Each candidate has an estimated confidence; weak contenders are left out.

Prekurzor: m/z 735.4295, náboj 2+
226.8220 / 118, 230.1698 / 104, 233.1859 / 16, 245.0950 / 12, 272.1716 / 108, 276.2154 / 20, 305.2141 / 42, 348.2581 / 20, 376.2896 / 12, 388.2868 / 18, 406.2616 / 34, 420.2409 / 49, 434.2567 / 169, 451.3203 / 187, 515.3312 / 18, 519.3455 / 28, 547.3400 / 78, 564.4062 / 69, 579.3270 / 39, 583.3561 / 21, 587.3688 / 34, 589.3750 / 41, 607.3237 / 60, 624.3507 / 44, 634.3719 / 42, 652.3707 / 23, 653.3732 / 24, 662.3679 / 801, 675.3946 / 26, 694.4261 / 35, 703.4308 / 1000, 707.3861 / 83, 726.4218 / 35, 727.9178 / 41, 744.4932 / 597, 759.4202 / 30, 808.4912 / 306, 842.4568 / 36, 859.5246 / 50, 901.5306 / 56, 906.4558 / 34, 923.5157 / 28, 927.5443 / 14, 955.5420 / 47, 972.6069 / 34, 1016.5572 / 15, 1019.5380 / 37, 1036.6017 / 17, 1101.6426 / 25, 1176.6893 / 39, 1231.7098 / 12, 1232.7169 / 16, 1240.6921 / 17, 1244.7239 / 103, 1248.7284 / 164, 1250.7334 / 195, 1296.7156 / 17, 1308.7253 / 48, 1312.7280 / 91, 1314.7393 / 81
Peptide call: [+304.2071]-ELDPM[+15.9949]IK[+304.2071] - 50%; alternatively [+304.2071]-ELDPM[+15.9949]LK[+304.2071] - 50%
Ions assigned under the best match: 305.2141 -> intact tag; 406.2616 -> a1; 434.2567 -> b1; 451.3203 -> y1; 519.3455 -> a2; 547.3400 -> b2; 564.4062 -> y2; 634.3719 -> a3; 662.3679 -> b3; 703.4308 -> parent-64^2; 726.4218 -> parent-18^2; 744.4932 -> y4-64; 759.4202 -> b4; 808.4912 -> y4; 842.4568 -> b5-64; 859.5246 -> y5-64; 906.4558 -> b5; 923.5157 -> y5; 955.5420 -> b6-64; 972.6069 -> y6-64; 1019.5380 -> b6; 1036.6017 -> y6

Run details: The protein sample was treated with trypsin for digestion. The measurements were made on Orbitrap Fusion Lumos.